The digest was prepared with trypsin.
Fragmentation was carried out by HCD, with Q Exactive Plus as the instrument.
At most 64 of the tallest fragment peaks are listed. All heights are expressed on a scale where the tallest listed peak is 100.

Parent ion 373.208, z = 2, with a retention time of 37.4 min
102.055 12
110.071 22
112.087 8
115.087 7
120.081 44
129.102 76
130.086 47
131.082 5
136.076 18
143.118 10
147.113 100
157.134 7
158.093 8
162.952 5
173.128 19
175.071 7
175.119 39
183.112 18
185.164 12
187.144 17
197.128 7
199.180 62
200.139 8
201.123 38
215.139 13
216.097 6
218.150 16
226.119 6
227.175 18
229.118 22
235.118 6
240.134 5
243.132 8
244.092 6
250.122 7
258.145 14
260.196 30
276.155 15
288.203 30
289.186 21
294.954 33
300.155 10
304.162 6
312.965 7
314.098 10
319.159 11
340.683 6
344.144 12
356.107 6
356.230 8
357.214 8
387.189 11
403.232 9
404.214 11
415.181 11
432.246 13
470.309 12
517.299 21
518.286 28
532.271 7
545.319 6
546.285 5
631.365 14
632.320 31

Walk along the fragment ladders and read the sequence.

Given a precursor m/z of 373.208 and a charge of 2+, the neutral mass equals 744.401 Da.

y series | from C-terminus | start H2O + H+ (19.018):
y1 147.113: +128.095 = K
y2 218.150: +71.037 = A
y3 289.186: +71.036 = A
y4 404.214: +115.028 = D
y5 517.299: +113.085 = L/I
y6 632.320: +115.021 = D
Remaining mass between the last y ion and MH+: 113.09 = L/I

The matching sequence is LDLDAAK, which has a calculated mass of 744.402 Da. Caveat: nothing in these steps tells L from I.

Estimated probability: 99%
Matched peaks: y_1 (147.11) | y_2 (218.15) | y_3 (289.19) | y_4 (404.21) | y_5 (517.30) | y_6 (632.32) | b_2 (229.12) | y_1-H2O (129.10) | y_1-NH3 (130.09) | y_2-H2O (200.14) | y_4-NH3 (387.19) | a_2 (201.12) | int LDA (300.16) | int DLD (344.14) | int DLDA (415.18)